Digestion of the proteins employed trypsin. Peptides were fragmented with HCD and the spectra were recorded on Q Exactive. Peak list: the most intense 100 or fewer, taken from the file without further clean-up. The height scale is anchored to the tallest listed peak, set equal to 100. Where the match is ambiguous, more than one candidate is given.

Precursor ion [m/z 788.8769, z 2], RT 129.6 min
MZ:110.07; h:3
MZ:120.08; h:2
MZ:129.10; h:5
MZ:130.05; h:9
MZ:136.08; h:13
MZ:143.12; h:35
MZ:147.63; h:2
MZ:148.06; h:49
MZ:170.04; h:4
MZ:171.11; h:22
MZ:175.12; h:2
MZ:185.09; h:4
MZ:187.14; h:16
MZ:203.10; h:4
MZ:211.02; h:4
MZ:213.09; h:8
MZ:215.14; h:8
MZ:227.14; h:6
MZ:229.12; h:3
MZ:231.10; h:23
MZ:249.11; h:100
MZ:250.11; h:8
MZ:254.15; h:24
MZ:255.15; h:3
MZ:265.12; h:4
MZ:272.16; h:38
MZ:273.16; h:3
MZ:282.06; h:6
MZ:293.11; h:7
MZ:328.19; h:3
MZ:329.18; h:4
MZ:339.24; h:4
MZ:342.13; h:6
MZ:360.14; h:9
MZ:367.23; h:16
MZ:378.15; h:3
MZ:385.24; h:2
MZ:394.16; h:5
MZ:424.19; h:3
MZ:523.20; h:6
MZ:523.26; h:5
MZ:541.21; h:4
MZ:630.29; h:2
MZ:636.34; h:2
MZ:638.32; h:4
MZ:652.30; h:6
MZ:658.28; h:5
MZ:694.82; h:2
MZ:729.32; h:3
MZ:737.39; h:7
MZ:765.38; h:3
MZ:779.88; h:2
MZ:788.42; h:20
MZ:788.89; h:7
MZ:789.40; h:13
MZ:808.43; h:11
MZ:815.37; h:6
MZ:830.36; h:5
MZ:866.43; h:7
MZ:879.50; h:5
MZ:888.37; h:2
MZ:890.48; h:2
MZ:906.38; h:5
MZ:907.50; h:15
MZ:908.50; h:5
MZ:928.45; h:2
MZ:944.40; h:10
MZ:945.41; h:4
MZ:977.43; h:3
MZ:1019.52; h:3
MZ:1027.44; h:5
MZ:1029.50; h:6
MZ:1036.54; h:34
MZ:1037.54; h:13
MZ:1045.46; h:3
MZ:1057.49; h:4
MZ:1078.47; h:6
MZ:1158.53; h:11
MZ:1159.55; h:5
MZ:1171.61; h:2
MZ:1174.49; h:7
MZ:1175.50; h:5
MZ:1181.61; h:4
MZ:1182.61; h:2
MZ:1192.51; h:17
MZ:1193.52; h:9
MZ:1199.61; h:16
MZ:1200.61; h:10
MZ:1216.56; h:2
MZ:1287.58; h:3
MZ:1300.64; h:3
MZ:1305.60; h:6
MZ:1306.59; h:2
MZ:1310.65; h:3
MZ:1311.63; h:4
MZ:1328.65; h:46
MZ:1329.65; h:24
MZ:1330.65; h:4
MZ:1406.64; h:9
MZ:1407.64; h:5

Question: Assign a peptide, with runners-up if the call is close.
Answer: GITINTAHVEYETE (0.99)

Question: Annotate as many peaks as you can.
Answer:
110.07: imm. H
130.05: y1-H2O+
136.08: imm. Y
143.12: a2+
148.06: y1+
171.11: b2+
187.14: IT-CO internal
215.14: IT internal
229.12: VE internal
231.10: y2-H2O+
249.11: y2+
250.11: y2+ isotope
254.15: b3-H2O+
255.15: b3-H2O+ isotope
265.12: EY-CO internal
272.16: b3+
273.16: b3+ isotope
293.11: EY internal
329.18: TIN internal
360.14: y3-H2O+
367.23: b4-H2O+
378.15: y3+
385.24: b4+
394.16: YET internal
424.19: NTAH internal
523.20: y4-H2O+
541.21: y4+
694.82: y12-H2O++
779.88: precursor-H2O++
808.43: b8+
879.50: a9+
888.37: y7-H2O+
906.38: y7+
907.50: b9+
908.50: b9+ isotope
977.43: y8+
1019.52: b10-NH3+
1036.54: b10+
1037.54: b10+ isotope
1078.47: y9+
1171.61: a11+
1174.49: y10-H2O+
1175.50: y10-H2O+ isotope
1192.51: y10+
1193.52: y10+ isotope
1199.61: b11+
1200.61: b11+ isotope
1287.58: y11-H2O+
1300.64: a12+
1305.60: y11+
1306.59: y11+ isotope
1310.65: b12-H2O+
1328.65: b12+
1329.65: b12+ isotope
1330.65: b12+ 2nd isotope
1406.64: y12+
1407.64: y12+ isotope

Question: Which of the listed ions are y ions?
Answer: y1, y2, y3, y4, y7, y8, y9, y10, y11 and y12.

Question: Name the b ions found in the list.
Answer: b2, b3, b4, b8, b9, b10, b11 and b12.

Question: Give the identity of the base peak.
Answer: The peak at m/z 249.11 comes from y2+, that is, the last 2 residues (TE), charge 1+.

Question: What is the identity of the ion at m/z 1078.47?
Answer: The ion y9+ gives the peak at m/z 1078.47; it corresponds to the last 9 residues (TAHVEYETE), charge 1+.